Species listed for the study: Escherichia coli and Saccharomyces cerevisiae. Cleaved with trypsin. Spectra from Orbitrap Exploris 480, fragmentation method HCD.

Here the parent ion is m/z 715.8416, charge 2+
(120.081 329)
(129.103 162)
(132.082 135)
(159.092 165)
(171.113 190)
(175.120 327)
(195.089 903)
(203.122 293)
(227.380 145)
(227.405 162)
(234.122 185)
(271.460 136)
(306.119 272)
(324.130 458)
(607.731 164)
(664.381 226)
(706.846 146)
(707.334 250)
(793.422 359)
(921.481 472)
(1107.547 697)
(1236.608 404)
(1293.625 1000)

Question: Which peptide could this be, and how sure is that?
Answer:
  HGEWQEASLAFR (confidence 99%)

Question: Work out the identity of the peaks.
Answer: immonium F = 120.08; immonium W = 159.09; y1 = 175.12; b2 = 195.09; b3-H2O = 306.12; b3 = 324.13; y6 = 664.38; precursor-H2O++ = 706.85; precursor-NH3++ = 707.33; y7 = 793.42; y8 = 921.48; y9 = 1107.55; y10 = 1236.61; y11 = 1293.63

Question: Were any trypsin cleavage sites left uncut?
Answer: Count: 0.

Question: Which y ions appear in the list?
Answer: y1, y6, y7, y8, y9, y10 and y11.

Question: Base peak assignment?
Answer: At m/z 1293.625 the ion is y11, which denotes the last 11 residues (GEWQEASLAFR), charge 1+.

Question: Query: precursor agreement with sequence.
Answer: Expected m/z 715.8442; deviation -3.6 ppm.